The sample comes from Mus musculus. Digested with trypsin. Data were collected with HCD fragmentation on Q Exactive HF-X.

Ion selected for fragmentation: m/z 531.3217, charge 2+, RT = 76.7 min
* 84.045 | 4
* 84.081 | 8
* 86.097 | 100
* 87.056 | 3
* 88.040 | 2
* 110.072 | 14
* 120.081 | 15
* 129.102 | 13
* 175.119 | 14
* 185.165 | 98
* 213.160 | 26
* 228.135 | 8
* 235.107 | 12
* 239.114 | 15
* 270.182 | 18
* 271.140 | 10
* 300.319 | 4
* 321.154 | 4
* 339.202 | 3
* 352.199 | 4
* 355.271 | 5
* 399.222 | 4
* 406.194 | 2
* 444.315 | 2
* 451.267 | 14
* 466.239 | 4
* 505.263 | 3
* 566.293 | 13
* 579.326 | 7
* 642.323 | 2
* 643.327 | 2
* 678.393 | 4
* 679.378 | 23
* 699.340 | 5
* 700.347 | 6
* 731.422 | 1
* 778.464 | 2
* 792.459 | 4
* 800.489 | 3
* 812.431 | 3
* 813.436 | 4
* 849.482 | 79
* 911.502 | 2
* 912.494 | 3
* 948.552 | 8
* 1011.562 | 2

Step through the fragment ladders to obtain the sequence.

Precursor record: m/z 531.3217 | charge 2+ | neutral mass 1060.629 Da.

The y series is read from the C-terminus and starts from water plus a proton (19.018):
y1 175.119: +156.101 = R
y3 451.267: +276.148 = maybe L/I + Y; order not shown
y4 566.293: +115.026 = D
y5 679.378: +113.085 = L/I
y6 792.459: +113.081 = L/I
y7 849.482: +57.023 = G
y8 948.552: +99.070 = V
From the end of the y ladder to the whole peptide (MH+): 113.08 = L/I

b series, reading in from the N-terminus, initial value a proton (1.007):
b2 213.160: +212.153 = maybe L/I + V; order not shown
b3 270.182: +57.022 = G

Reading, N- to C-terminus: LVGLLD[276.148 Da]R (unresolved stretches are given as masses). L = Leu or Ile.

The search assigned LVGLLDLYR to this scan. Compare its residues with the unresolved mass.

LY weighs 276.147, for the gap of 276.148.
The whole peptide comes to 1060.628 Da, against 1060.629 measured.

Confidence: confident, 99%
What each peak is:
m/z 86.097: L/I immonium
m/z 88.040: D immonium
m/z 175.119: y1+
m/z 185.165: a2+
m/z 213.160: b2+
m/z 270.182: b3+
m/z 321.154: y2-NH3+
m/z 399.222: int GLLD
m/z 451.267: y3+
m/z 505.263: int LDLY
m/z 566.293: y4+
m/z 679.378: y5+
m/z 792.459: y6+
m/z 849.482: y7+
m/z 948.552: y8+